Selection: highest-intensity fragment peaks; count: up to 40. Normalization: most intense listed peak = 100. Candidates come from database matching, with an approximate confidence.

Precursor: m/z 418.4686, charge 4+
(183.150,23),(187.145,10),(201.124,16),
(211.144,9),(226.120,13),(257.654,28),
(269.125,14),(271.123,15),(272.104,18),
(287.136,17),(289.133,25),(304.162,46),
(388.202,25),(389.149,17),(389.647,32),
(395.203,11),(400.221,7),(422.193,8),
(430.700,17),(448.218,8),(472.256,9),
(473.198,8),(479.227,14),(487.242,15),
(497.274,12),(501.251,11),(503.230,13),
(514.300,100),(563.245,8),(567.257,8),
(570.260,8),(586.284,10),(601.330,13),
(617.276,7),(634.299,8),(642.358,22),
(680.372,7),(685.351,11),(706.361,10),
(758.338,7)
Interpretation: C(cam)KVN(deam)NKDLPSPIER
Confidence in the match: 85%
Close rivals: C(cam)KVNN(deam)KDLPSPIER 10%
The peaks do not settle the modification site.
Mods: carbamidomethylation on C1 and deamidation on N4
Formula: C70H119N21O24S
Theoretical neutral mass: 1669.8458 Da
Precursor mass error: -0.3 ppm
Explained intensity: 61%
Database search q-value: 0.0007
Observed mass: 1669.845 Da
Ion assignments, assuming the first:
(183.150,23) internal-LP-CO,(187.145,10) ?,(201.124,16) ?,
(211.144,9) internal-LP,(226.120,13) ?,(257.654,28) y4++,
(269.125,14) ?,(271.123,15) b2-H2O,(272.104,18) b2-NH3,
(287.136,17) y2-NH3,(289.133,25) b2,(304.162,46) y2,
(388.202,25) b3,(389.149,17) ?,(389.647,32) ?,
(395.203,11) ?,(400.221,7) y3-NH3,(422.193,8) ?,
(430.700,17) b7++,(448.218,8) ?,(472.256,9) ?,
(473.198,8) internal-N(deam)NKD,(479.227,14) ?,(487.242,15) b8++,
(497.274,12) y4-NH3,(501.251,11) ?,(503.230,13) b4,
(514.300,100) y4,(563.245,8) ?,(567.257,8) ?,
(570.260,8) ?,(586.284,10) ?,(601.330,13) y5,
(617.276,7) b5,(634.299,8) ?,(642.358,22) ?,
(680.372,7) y6-H2O,(685.351,11) ?,(706.361,10) ?,
(758.338,7) ?

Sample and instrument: Enzymatic digestion was performed using trypsin. Mass spectrometer: Q Exactive. Fragmentation method: HCD.